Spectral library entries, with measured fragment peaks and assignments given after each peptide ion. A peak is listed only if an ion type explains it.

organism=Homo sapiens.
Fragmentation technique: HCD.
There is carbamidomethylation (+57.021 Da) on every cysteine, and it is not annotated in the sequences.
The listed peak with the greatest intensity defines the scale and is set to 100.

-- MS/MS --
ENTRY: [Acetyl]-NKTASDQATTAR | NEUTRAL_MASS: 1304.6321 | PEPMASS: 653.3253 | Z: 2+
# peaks
175.119 [12] = y1+
246.154 [3] = y2+
268.128 [6] = b2-NH3+
285.155 [58] = b2+
347.205 [4] = y3+
386.204 [7] = b3+
439.224 [4] = b4-H2O+
519.287 [7] = y5+
647.349 [15] = y6+
762.370 [15] = y7+
849.405 [44] = y8+
920.438 [44] = y9+
1021.486 [100] = y10+
Match confidence: 0.98

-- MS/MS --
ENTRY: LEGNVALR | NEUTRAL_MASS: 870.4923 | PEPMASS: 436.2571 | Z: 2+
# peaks
158.094 [1] = y1-NH3+
175.120 [13] = y1+
215.140 [43] = a2+
243.135 [17] = b2+
271.178 [1] = y2-NH3+
288.206 [6] = y2+
300.157 [2] = b3+
342.179 [2] = GNVA internal
342.216 [1] = y3-NH3+
359.243 [12] = y3+
458.311 [8] = y4+
572.357 [6] = y5+
612.352 [2] = y6-NH3+
629.377 [100] = y6+
740.412 [7] = y7-H2O+
758.421 [44] = y7+
Match confidence: 0.99

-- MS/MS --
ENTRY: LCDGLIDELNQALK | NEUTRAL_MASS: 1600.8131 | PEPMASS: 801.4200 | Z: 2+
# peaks
129.103 [16] = y1-H2O+
130.087 [14] = y1-NH3+
133.044 [16] = C(cam) immonium
147.114 [31] = y1+
171.113 [8] = GL internal
243.110 [9] = NQ internal
246.128 [23] = a2+
260.199 [12] = y2+
274.124 [67] = b2+
276.066 [30] = CD internal
284.198 [8] = GLI internal
286.141 [36] = DGL internal
314.147 [9] = NQA internal
331.236 [14] = y3+
333.088 [41] = CDG internal
389.152 [22] = b3+
399.227 [24] = y7-H2O++
418.178 [26] = a4+
427.230 [4] = LNQA internal
446.173 [54] = b4+
459.295 [11] = y4+
531.261 [40] = a5+
541.245 [8] = b5-H2O+
559.256 [27] = b5+
573.340 [30] = y5+
686.423 [20] = y6+
815.469 [34] = y7+
930.494 [100] = y8+
1043.581 [95] = y9+
1213.683 [22] = y11+
1328.716 [47] = y12+
Match confidence: 0.99

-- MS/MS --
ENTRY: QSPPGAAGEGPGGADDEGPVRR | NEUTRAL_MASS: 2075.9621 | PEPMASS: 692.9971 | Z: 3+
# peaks
175.119 [7] = y1+
188.103 [7] = a2+
198.087 [9] = b2-H2O+
216.098 [3] = b2+
226.120 [3] = PGA internal
252.135 [3] = PPG internal
292.687 [5] = y5++
295.141 [3] = b3-H2O+
323.172 [2] = PPGA internal
348.201 [1] = y6-H2O++
357.207 [14] = y6++
414.719 [8] = y7++
450.197 [2] = b5-NH3+
521.236 [1] = b6-NH3+
584.359 [1] = y5+
588.948 [11] = y19+++
589.278 [14] = y19+++ M+1
613.300 [4] = y12++
621.298 [59] = y20+++
621.632 [100] = y20+++ M+1
641.811 [11] = y13++
686.997 [6] = precursor-H2O+++
687.326 [18] = precursor-NH3+++
713.401 [5] = y6+
734.843 [10] = y15++
770.358 [10] = y16++
770.857 [14] = y16++ M+1
805.880 [4] = y17++
806.386 [4] = y17++ M+1
828.432 [4] = y7+
834.391 [10] = y18++
834.891 [12] = y18++ M+1
874.400 [2] = y19-NH3++
882.918 [27] = y19++
883.421 [32] = y19++ M+1
922.930 [4] = y20-NH3++
931.445 [16] = y20++
931.946 [20] = y20++ M+1
Match confidence: 0.99